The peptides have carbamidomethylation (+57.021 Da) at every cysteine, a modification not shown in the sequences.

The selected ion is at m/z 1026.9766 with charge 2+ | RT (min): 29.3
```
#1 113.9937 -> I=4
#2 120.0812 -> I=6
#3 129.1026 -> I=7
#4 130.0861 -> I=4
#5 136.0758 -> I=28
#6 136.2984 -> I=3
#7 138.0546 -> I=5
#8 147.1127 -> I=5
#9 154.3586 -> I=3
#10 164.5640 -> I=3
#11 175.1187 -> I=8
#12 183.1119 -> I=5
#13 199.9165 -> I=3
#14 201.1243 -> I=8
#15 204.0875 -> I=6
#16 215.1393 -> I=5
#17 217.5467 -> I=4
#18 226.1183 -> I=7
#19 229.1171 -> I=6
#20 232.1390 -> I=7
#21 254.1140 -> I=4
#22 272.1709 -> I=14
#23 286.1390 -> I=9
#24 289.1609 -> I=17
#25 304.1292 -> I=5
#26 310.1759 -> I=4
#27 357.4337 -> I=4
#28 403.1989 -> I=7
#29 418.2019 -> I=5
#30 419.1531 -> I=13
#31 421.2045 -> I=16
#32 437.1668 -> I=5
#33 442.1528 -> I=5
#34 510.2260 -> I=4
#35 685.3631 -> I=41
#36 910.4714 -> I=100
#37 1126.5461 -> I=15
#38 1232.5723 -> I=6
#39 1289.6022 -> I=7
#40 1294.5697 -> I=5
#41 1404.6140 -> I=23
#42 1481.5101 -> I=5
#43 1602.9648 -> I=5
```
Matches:
#1 LDGYTVDYTDPQPGLEGGR, near certain, 99%
Modifications: none; Chemical formula: C89H133N23O33; Calculated monoisotopic mass: 2051.9436 Da; Error: -2.4 ppm; Intensity explained: 62%; Backbone bonds with an ion: 10 of 18; From protein: Calcium-dependent secretion activator 1 (CADPS, Q9ULU8); Location: 572-590; Organism: Homo sapiens; Residues the ladder does not order: L1-D2, Y4-D7, T9-D10, P11-Q12, P13-L15
Assignments:
y1	175.1187
y2	232.1390
y3	289.1609
y4	418.2019
y7	685.3631
y9	910.4714
y11	1126.5461
y12	1289.6022
b2	229.1171
b3	286.1390
a2	201.1243
internal-PQ	226.1183
internal-GYTV	421.2045
internal-DGYT	437.1668
imm(Y)	136.0758

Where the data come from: The material is from Homo sapiens. Sample details: run type: fraction series; material: post-mortem brain tissue; clinical group: dementia; fraction: ERLIC fraction 14. Fragmentation = HCD.